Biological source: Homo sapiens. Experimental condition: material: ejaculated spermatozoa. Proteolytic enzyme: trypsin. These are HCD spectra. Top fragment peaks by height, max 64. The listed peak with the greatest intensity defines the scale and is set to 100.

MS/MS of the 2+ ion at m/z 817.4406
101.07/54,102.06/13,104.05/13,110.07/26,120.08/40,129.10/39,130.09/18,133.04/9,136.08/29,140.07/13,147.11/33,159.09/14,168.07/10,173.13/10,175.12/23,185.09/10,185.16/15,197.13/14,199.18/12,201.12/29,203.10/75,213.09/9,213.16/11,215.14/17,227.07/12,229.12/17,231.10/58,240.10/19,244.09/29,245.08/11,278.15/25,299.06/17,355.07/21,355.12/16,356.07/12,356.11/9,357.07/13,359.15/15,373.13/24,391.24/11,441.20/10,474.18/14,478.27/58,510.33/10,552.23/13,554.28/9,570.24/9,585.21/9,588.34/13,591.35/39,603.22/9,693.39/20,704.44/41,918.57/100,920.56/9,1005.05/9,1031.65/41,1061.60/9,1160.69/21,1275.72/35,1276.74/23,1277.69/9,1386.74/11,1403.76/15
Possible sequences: {"TEQDEITLLLSLMK": "99%"}
Elemental formula: C71H124N16O25S
Calculated mass: 1632.8644 Da
Error: +1.4 ppm
Matched intensity: 65%
Bond coverage: 11 of 13
Source protein: Coiled-coil domain-containing protein 63 (CCDC63, Q8NA47)
Order taken from the database: T1-E2, T7-L8
Assignments:
- 147.11: y1 +K
- 278.15: y2 +M
- 391.24: y3 +L
- 478.27: y4 +S
- 591.35: y5 +L
- 704.44: y6 +L
- 918.57: y8 +TL
- 1031.65: y9 +I
- 1160.69: y10 +E
- 1275.72: y11 +D
- 231.10: b2 +TE
- 359.15: b3 +Q
- 474.18: b4 +D
- 603.22: b5 +E
- 129.10: y1-H2O
- 130.09: y1-NH3
- 693.39: y12-H2O²⁺
- 213.09: b2-H2O
- 585.21: b5-H2O
- 203.10: a2
- 173.13: internal LS-CO
- 197.13: internal IT-H2O
- 201.12: internal LS
- 215.14: internal IT
- 227.07: internal DE-H2O
- 244.09: internal QD
- 245.08: internal DE
- 373.13: internal EQD
- 101.07: immonium Q
- 102.06: immonium E
- 104.05: immonium M